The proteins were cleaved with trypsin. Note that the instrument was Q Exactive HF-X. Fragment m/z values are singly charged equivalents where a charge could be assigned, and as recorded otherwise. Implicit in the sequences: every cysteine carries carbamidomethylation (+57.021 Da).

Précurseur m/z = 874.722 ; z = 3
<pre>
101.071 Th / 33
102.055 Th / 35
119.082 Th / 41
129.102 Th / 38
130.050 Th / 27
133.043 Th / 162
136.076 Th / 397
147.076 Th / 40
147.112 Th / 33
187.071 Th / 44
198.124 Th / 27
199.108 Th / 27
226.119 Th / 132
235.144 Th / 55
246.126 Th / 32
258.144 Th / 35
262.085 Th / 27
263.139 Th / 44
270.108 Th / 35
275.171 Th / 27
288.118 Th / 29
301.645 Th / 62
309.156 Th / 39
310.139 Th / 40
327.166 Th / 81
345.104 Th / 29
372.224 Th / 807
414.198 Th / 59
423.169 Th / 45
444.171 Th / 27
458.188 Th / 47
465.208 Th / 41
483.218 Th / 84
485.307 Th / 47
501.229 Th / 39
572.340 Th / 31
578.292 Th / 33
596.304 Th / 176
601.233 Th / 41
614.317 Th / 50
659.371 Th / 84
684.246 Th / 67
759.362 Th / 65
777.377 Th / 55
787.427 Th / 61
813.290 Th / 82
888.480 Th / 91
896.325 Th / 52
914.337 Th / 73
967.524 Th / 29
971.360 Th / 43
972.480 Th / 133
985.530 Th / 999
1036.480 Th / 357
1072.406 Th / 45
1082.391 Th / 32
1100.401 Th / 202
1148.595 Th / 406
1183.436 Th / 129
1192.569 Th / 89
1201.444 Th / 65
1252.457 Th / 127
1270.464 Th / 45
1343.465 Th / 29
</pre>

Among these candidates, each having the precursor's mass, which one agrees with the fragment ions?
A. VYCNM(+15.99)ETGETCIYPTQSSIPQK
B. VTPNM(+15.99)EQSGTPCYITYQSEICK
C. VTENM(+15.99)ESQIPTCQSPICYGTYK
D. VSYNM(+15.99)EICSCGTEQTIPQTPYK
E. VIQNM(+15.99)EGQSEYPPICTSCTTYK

Answer A: VYCNM(+15.99)ETGETCIYPTQSSIPQK. How many b and y ions match? 18 for A, 1 for B, 1 for C, 1 for D and 1 for E.

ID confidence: high, 99%
Labelled peaks: immonium Q 101.071, immonium E 102.055, y1-H2O 129.102, immonium C(cam) 133.043, immonium Y 136.076, y1 147.112, int GE 187.071, int PQ-CO 198.124, int PT 199.108, int PQ 226.119, a2 235.144, y2-NH3 258.144, int NM(+15.99) 262.085, b2 263.139, int ETG-H2O 270.108, y2 275.171, int ETG 288.118, int PTQ-H2O 309.156, int PTQ 327.166, y3 372.224, int PTQS 414.198, b3 423.169, y4 485.307, int PTQSS 501.229, y5 572.340, int PTQSSI 614.317, y6 659.371, b5 684.246, y7 787.427, b6 813.290, y8 888.480, b7-H2O 896.325, b7 914.337, y9-H2O 967.524, b8 971.360, y9 985.530, a9 1072.406, b9-H2O 1082.391, b9 1100.401, y10 1148.595, b10-H2O 1183.436, b10 1201.444, b11-H2O 1343.465